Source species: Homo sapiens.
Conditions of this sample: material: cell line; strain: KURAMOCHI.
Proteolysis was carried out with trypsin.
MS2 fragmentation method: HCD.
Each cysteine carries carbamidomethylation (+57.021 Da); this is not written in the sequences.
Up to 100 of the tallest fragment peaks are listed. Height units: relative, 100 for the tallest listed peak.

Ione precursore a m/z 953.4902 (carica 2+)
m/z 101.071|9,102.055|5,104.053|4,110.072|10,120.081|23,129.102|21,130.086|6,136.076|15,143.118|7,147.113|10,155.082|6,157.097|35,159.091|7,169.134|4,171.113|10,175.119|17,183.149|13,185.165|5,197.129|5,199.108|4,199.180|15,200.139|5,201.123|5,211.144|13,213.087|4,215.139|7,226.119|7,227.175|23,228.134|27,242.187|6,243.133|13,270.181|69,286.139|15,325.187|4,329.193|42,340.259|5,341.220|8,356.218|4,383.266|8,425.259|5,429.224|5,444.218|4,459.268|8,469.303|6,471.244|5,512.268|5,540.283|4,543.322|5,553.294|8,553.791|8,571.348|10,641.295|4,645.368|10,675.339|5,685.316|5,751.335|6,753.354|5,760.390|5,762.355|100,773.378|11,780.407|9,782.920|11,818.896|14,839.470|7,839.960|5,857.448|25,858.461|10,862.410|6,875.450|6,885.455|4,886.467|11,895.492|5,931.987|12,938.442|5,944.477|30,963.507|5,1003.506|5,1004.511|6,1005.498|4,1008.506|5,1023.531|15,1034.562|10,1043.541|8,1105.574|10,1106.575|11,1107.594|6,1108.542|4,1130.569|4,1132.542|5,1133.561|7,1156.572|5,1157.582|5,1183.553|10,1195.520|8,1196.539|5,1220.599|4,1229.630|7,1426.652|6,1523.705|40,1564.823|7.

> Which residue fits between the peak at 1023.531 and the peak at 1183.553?
The two peaks differ by 160.022; this matches cysteine (C) with carbamidomethylation, residue mass 160.031.

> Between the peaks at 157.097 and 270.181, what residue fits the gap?
The interval measures 113.084 and matches leucine or isoleucine (L/I), residue mass 113.084.

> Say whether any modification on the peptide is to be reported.
Modified: yes (carbamylation on the N-terminus).

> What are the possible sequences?
#1 [+43.0058]-LLLPGWCHLTVEDGPR (prob. 99%)

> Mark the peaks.
762.355: y13++, 270.181: b2, 329.193: y3, 1523.705: y13, 157.097: b1, 944.477: precursor-H2O++, 227.175: internal LL, 129.102: a1, 175.119: y1, 199.180: internal LL-CO, 1023.531: y9, 818.896: y14++, 183.149: internal LP-CO, 211.144: internal LP, 773.378: y7, 886.467: y8, 1183.553: y10, 110.072: imm(H), 383.266: b3, 159.091: imm(W), 215.139: internal LT, 155.082: internal PG, 242.187: a2, 751.335: internal PGWCHL, 1426.652: y12, 753.354: y13-H2O++, 201.123: internal TV, 197.129: internal LT-H2O, 685.316: y11++, 102.055: imm(E), 512.268: y9++, 444.218: y4

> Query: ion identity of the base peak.
The peak at m/z 762.355 is the ion y13++, which here means the last 13 residues (PGWCHLTVEDGPR), charge 2+.